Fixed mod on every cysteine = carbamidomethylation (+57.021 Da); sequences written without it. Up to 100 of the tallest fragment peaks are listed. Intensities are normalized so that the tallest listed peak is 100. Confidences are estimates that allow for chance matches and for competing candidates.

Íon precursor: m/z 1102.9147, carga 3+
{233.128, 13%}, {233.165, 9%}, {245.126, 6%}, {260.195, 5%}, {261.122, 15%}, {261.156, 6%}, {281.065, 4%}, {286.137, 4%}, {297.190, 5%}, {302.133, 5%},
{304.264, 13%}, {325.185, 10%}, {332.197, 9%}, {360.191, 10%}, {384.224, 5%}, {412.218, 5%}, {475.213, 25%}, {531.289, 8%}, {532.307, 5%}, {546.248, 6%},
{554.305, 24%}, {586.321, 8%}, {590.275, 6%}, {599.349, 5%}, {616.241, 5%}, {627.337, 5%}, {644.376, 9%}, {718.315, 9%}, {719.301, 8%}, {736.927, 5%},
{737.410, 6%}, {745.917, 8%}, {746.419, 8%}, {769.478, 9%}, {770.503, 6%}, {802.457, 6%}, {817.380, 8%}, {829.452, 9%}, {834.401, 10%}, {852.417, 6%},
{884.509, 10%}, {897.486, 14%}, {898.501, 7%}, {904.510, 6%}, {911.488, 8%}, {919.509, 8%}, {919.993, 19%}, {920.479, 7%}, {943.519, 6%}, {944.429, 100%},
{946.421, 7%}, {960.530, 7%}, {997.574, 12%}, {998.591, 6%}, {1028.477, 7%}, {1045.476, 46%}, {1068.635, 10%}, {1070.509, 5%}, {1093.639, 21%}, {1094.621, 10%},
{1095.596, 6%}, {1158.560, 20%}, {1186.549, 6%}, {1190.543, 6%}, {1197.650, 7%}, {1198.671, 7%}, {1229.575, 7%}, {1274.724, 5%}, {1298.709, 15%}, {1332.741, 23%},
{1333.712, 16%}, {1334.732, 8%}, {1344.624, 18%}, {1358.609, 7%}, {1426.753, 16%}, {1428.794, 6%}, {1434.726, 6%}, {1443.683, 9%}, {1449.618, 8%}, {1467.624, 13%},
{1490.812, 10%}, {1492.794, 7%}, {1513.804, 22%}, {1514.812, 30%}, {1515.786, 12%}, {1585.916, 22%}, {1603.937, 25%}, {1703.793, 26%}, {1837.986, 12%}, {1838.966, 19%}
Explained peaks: a2 = 233.17, b2 = 261.16, int(VDA) = 286.14, b3 = 332.20, int(PYV) = 360.19, int(LAQA) = 384.22, int(PYVD) = 475.21, b5 = 531.29, y5 = 590.28, b6 = 644.38, b14-H2O++ = 736.93, b14-NH3++ = 737.41, b14++ = 745.92, b14++ iso1 = 746.42, b15++ = 802.46, y15++ = 852.42, y8 = 944.43, y9 = 1045.48, y10 = 1158.56, y12 = 1344.62, y13 = 1443.68, b14 = 1490.81, y28-H2O++ = 1514.81, b15-H2O = 1585.92, b15 = 1603.94, y15 = 1703.79
Leading candidate: FLAQALPLAHLVDTLPYVDALTPEQNEEAK (confidence 0.90)
Modifications: none; Precursor mass error: +1.2 ppm; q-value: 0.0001; From protein: Breast carcinoma amplified sequence protein 2 (TGGT1_243620, S7VN78); Position in protein: 36-65; Observed mass: 3305.722 Da

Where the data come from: Derived from Toxoplasma gondii GT1. Recorded for this sample: material: tachyzoites. Cleaved with trypsin. Instrument | Q Exactive.